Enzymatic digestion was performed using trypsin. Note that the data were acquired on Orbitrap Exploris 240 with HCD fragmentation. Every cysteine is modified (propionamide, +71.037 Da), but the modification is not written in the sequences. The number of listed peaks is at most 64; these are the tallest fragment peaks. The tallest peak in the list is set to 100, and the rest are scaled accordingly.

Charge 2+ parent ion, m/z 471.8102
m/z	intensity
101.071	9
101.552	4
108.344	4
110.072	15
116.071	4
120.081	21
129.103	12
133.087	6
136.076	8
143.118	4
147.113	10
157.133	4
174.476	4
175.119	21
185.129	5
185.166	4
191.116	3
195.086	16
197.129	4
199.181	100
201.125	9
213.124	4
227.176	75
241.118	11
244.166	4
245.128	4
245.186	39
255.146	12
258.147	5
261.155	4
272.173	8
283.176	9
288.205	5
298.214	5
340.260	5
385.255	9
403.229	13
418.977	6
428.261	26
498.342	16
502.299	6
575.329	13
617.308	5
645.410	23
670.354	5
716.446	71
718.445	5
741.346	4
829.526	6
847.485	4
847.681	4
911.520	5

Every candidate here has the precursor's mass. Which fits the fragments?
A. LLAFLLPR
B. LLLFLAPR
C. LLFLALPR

Select A (LLAFLLPR).

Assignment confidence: 99%
Fragment annotation:
m/z 120.08: imm F
m/z 157.13: LA-CO internal
m/z 175.12: y1
m/z 185.13: LA internal
m/z 199.18: a2
m/z 227.18: b2
m/z 255.15: y2-NH3
m/z 272.17: y2
m/z 298.21: b3
m/z 385.26: y3
m/z 498.34: y4
m/z 645.41: y5
m/z 716.45: y6
m/z 829.53: y7